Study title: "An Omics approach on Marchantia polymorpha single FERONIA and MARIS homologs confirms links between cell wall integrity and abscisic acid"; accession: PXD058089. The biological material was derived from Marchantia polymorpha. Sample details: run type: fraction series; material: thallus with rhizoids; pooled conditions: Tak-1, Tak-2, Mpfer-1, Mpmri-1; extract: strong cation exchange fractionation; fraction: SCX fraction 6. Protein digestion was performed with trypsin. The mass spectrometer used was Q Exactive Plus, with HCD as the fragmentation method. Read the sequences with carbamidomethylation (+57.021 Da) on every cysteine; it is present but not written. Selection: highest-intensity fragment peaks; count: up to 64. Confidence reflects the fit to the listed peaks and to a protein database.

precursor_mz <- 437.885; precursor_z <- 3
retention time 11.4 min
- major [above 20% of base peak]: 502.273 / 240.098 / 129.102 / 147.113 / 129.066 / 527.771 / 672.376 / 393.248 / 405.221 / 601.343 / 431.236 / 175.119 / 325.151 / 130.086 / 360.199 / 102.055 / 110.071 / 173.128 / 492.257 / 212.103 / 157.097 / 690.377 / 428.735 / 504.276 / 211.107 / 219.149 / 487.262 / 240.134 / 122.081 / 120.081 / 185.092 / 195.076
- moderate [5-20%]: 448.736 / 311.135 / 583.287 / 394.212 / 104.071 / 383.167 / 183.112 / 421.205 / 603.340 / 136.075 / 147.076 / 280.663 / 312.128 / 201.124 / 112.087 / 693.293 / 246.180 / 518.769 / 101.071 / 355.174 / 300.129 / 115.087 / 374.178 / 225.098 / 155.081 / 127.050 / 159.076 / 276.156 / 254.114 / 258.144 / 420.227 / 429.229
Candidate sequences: {"EQASSHAVAAANR": 0.99}
Monoisotopic mass: 1310.6327 Da | Share of listed intensity explained: 45% | Bond coverage: 10 of 12 | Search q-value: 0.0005
Identified fragments: immonium Q at 101.07 | a1 at 102.06 | immonium H at 110.07 | immonium R-NH3 at 112.09 | int(AS) at 159.08 | y1 at 175.12 | int(SH) at 225.10 | b2-H2O at 240.10 | b3-H2O at 311.14 | b6-NH3 2+ at 312.13 | y3 at 360.20 | int(ASSH) at 383.17 | y8 2+ at 405.22 | y4 at 431.24 | y9 2+ at 448.74 | y10 2+ at 492.26 | y5 at 502.27 | y11-H2O 2+ at 518.77 | y11 2+ at 527.77 | y12-NH3 2+ at 583.29 | y6 at 601.34 | y7 at 672.38 | b7-H2O at 693.29